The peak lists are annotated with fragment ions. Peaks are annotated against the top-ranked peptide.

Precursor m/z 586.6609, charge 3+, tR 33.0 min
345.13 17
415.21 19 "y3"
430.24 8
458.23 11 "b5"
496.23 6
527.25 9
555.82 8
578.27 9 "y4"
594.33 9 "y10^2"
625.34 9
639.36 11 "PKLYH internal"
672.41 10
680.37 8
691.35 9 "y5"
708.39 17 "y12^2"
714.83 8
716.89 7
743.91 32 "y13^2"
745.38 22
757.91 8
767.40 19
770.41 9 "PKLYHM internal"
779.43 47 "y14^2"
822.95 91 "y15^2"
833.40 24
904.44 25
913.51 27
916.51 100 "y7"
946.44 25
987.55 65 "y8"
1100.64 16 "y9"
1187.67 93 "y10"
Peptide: ISAADLSLAPKLYHMK - almost certain, 99%
Elemental formula: C80H132N20O22S; Theoretical neutral mass: 1756.9546 Da; Precursor mass error: +3.6 ppm; Explained intensity: 69%; Cleavages seen: 12 of 15; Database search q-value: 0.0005; Precursor neutral mass: 1756.961 Da

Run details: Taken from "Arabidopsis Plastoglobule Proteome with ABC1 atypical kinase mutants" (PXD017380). This sample is of Arabidopsis thaliana origin. Conditions of this sample: strain: Col-0; time: 2.5 weeks growth; medium: soil, 16 hour photoperiod. Digest: trypsin. For these measurements the instrument was Q Exactive.